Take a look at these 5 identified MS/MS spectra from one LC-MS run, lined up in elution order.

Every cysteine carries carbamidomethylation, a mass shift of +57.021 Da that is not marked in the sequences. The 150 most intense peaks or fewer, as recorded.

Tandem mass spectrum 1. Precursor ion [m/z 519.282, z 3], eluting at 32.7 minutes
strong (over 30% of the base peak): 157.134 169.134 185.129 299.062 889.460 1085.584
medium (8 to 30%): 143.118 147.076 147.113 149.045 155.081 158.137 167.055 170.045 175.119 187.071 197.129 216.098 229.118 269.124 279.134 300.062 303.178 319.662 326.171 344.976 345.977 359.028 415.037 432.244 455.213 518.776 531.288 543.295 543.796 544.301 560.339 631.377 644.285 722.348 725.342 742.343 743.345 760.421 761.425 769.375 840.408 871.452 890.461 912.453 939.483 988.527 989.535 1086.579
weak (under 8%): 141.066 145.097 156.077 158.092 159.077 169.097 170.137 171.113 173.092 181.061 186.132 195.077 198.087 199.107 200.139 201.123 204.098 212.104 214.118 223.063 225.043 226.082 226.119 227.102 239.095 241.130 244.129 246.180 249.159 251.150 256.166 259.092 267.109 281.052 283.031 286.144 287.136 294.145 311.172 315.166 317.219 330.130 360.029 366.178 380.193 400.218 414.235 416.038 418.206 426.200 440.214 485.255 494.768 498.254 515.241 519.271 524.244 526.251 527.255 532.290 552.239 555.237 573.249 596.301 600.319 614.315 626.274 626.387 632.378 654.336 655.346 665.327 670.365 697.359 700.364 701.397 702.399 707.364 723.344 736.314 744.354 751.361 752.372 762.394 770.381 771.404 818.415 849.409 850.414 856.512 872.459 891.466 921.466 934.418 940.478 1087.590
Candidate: ALATNPVEEAKDAVK 0.99
Fragment matches: 147.113 (y1); 157.134 (a2); 158.137 (a2 isotope); 185.129 (b2); 186.132 (b2 isotope); 246.180 (y2); 256.166 (b3); 269.124 (internal ATN-18); 287.136 (internal ATN); 311.172 (internal NPV); 315.166 (internal AKD); 317.219 (y3); 326.171 (internal PVE); 330.130 (internal EEA); 400.218 (internal LATN); 414.235 (y4-18); 432.244 (y4); 440.214 (internal NPVE); 455.213 (internal PVEE); 494.768 (y9^2); 526.251 (internal PVEEA); 527.255 (internal PVEEA isotope); 543.295 (y10^2); 543.796 (y10^2 isotope); 544.301 (y10^2 2nd isotope); 560.339 (y5); 600.319 (y11^2); 631.377 (y6); 632.378 (y6 isotope); 760.421 (y7); 761.425 (y7 isotope); 871.452 (y8-18); 872.459 (y8-18 isotope); 889.460 (y8); 890.461 (y8 isotope); 891.466 (y8 2nd isotope); 988.527 (y9); 989.535 (y9 isotope); 1085.584 (y10); 1086.579 (y10 isotope); 1087.590 (y10 2nd isotope)

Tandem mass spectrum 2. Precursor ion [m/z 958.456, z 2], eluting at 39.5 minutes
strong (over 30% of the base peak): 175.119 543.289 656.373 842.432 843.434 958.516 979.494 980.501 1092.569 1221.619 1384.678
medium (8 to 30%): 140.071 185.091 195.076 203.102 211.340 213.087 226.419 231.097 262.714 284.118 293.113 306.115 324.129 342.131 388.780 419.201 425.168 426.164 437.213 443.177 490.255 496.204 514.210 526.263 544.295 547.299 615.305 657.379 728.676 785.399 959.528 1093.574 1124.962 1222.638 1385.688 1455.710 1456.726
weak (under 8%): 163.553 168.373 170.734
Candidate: ETETAYELHGELPGVDR 0.99
Fragment matches: 175.119 (y1); 203.102 (a2); 213.087 (b2-18); 231.097 (b2); 293.113 (internal YE); 324.129 (internal HGE); 342.131 (b3-18); 437.213 (internal ELHG); 443.177 (b4-18); 490.255 (y9^2); 514.210 (b5-18); 526.263 (y5-17); 543.289 (y5); 544.295 (y5 isotope); 656.373 (y6); 657.379 (y6 isotope); 785.399 (y7); 842.432 (y8); 843.434 (y8 isotope); 979.494 (y9); 980.501 (y9 isotope); 1092.569 (y10); 1093.574 (y10 isotope); 1221.619 (y11); 1384.678 (y12); 1385.688 (y12 isotope); 1455.710 (y13)

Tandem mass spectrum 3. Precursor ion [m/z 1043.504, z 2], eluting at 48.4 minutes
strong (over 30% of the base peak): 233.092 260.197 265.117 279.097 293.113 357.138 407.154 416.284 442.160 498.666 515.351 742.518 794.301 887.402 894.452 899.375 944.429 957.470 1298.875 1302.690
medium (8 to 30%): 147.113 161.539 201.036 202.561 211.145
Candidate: YDYENVDSDGADKVVGVLK 0.90
Fragment matches: 147.113 (y1); 260.197 (y2); 265.117 (internal YE-28); 279.097 (b2); 293.113 (internal YE); 407.154 (internal YEN); 416.284 (y4); 442.160 (b3); 515.351 (y5); 742.518 (y7); 1302.690 (y13)

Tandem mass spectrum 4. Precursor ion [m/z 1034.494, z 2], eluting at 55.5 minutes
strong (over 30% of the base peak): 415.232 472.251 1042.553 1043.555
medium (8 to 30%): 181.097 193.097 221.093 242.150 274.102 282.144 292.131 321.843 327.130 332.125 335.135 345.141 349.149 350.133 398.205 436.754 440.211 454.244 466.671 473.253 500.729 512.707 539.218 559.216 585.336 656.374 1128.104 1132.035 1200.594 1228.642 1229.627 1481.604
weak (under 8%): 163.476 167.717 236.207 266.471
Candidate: FSDAAGYQWPTTSALGPGNK 0.90
Fragment matches: 193.097 (internal GY-28); 221.093 (internal GY); 242.150 (internal ALG); 274.102 (internal SDA); 292.131 (internal YQ); 332.125 (b3-18); 345.141 (internal SDAA); 349.149 (internal GYQ); 350.133 (b3); 398.205 (y4-17); 415.232 (y4); 472.251 (y5); 473.253 (y5 isotope); 585.336 (y6); 656.374 (y7); 1042.553 (y11); 1043.555 (y11 isotope); 1228.642 (y12)

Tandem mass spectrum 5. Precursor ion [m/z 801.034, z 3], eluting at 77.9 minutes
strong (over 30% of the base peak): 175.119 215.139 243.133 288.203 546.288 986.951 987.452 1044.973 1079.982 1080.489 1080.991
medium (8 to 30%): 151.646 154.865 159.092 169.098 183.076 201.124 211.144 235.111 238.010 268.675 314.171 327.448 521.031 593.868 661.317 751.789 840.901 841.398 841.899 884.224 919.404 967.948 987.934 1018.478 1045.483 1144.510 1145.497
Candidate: LEADYEMFLRDVEEDEELR 0.99
Fragment matches: 175.119 (y1); 215.139 (a2); 243.133 (b2); 288.203 (y2); 314.171 (b3); 546.288 (y4); 661.317 (y5); 840.901 (y13^2); 841.398 (y13^2 isotope); 841.899 (y13^2 2nd isotope); 919.404 (y7); 986.951 (y15^2); 987.452 (y15^2 isotope); 1018.478 (y8); 1079.982 (y17^2); 1080.489 (y17^2 isotope); 1080.991 (y17^2 2nd isotope); 1144.510 (y18^2)

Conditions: Derived from Madurella mycetomatis. Recorded for this sample: strain: MM55; material: mycelia; treatment: iron limitation; time: 7 days; medium: iron-deplete yeast nitrogen base with glucose and glutamine, pH 6.5; extract: SDS lysate, FASP tryptic digest. Proteins were digested with trypsin. Instrument: Q Exactive; fragmentation: HCD.